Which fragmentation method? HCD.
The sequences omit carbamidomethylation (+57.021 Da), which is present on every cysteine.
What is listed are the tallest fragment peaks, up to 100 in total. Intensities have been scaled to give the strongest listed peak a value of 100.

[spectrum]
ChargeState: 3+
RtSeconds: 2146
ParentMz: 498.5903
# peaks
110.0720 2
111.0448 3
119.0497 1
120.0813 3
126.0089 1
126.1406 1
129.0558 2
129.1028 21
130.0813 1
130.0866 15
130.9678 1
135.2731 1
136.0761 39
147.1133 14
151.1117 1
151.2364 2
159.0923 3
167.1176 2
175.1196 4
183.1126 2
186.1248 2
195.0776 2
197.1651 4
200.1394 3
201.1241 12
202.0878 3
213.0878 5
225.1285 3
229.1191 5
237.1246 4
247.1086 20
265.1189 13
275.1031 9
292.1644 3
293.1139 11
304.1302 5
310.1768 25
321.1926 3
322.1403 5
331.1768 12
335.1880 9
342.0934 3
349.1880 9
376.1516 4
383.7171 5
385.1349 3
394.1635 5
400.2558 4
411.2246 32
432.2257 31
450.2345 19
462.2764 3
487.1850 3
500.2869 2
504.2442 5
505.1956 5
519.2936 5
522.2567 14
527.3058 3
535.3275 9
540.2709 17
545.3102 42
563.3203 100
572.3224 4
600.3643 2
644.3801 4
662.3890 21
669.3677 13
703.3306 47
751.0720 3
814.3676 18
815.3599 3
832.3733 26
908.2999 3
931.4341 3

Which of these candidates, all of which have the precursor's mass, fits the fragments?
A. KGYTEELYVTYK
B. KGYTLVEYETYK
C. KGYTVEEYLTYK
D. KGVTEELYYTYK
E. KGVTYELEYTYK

The answer is KGYTLVEYETYK, option B. Compare the matched b and y ions: 6 for A, 12 for B, 6 for C, 4 for D and 5 for E.

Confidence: confident
Peak annotations:
y1-H2O 129.1028
y1-NH3 130.0866
immonium Y 136.0761
y1 147.1133
b2 186.1248
internal-VE-CO 201.1241
internal-VE 229.1191
internal-YT-CO 237.1246
internal-YT-H2O 247.1086
internal-YT 265.1189
internal-EY-H2O 275.1031
y2-H2O 292.1644
internal-EY 293.1139
internal-GYT-H2O 304.1302
y2 310.1768
a3 321.1926
internal-GYT 322.1403
b3-H2O 331.1768
b3 349.1880
internal-YET-H2O 376.1516
internal-YET 394.1635
y3 411.2246
b4-H2O 432.2257
b4 450.2345
y4-H2O 522.2567
a5 535.3275
y4 540.2709
b5-H2O 545.3102
b5 563.3203
b6-H2O 644.3801
b6 662.3890
y5 703.3306
y6-H2O 814.3676
y6 832.3733
y7 931.4341